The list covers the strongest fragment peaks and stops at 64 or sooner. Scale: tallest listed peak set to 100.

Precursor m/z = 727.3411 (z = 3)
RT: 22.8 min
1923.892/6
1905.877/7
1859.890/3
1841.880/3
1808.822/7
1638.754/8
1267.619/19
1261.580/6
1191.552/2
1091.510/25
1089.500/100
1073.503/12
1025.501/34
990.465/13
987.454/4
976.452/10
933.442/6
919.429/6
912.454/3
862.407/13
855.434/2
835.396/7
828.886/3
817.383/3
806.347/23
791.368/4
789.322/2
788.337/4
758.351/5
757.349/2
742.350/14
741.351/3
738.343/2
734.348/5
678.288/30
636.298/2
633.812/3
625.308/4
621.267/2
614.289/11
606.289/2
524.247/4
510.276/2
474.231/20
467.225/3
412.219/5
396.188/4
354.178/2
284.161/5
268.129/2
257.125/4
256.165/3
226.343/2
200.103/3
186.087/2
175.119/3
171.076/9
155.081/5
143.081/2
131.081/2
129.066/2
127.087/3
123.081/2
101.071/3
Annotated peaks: 175.119 y1+ +R, 474.231 y4+ +P(ox)GE, 621.267 y5+ +M(ox), 678.288 y6+ +G, 806.347 y7+ +Q, 919.429 y8+ +L, 976.452 y9+ +G, 1089.500 y10+ +P(ox), 828.886 y17++, 1923.892 y20+ +PP(ox)G, 129.066 b2+ +GA, 200.103 b3+ +A, 257.125 b4+ +G, 354.178 b5+ +P, 467.225 b6+ +P(ox), 524.247 b7+ +G, 862.407 b11+, 933.442 b12+ +A, 990.465 b13+ +G, 1091.510 b14+ +T, 1261.580 b16+ +P(ox)G, 614.289 y6-CH4SO+, 742.350 y7-CH4SO+, 788.337 y7-H2O+, 789.322 y7-NH3+, 855.434 y8-CH4SO+, 912.454 y9-CH4SO+, 1025.501 y10-CH4SO+, 1638.754 y17-H2O+, 1808.822 y19-H2O+, 1859.890 y20-CH4SO+, 1905.877 y20-H2O+, 1073.503 b14-H2O+, 101.071 a2+, 127.087 int(GP-CO), 143.081 int(AA), 155.081 int(GP), 171.076 int(P(ox)G), 186.087 int(QG), 268.129 int(GPP(ox)), 284.161 int(P(ox)GL), 412.219 int(P(ox)GLQ)
Best match: GAAGPP(ox)GPPGSAGTP(ox)GLQGM(ox)P(ox)GER
Confidence in the match: favoured

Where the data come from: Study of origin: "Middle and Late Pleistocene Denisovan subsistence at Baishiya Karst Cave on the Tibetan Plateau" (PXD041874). Digest: trypsin. Instrument | Orbitrap Exploris 480.